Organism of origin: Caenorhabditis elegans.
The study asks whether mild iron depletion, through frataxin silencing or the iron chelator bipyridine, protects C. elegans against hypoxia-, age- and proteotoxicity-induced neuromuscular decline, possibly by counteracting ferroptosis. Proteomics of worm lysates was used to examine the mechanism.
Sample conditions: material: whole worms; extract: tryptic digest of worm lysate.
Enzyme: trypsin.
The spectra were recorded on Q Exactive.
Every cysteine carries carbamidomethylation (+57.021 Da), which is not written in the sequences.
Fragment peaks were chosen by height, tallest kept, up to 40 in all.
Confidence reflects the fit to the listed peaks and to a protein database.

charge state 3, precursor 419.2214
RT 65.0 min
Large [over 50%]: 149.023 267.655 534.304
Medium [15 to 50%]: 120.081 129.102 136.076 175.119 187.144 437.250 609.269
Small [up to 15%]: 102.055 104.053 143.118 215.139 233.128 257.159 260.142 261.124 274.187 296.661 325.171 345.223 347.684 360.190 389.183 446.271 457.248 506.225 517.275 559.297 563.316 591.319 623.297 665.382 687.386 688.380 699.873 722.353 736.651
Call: MKEYGIPYVR - 0.99
PTMs: none
Formula: C58H90N14O15S
Calculated mass: 1254.6431 Da
Share of listed intensity explained: 61%
Bond coverage: 7 of 9
Organism: Caenorhabditis elegans
Precursor neutral mass: 1254.642 Da
Residues the ladder does not order: M1-K2, Y4-G5
Fragment assignments: imm. E 102.055, imm. M 104.053, imm. Y 136.076, y1 175.119, PY-CO internal 233.128, y2-NH3 257.159, b2 260.142, PY internal 261.124, y4^2+ 267.655, y2 274.187, PYV internal 360.190, b3 389.183, y3 437.250, y4-NH3 517.275, y4 534.304, b5 609.269, y6-NH3 687.386, b6 722.353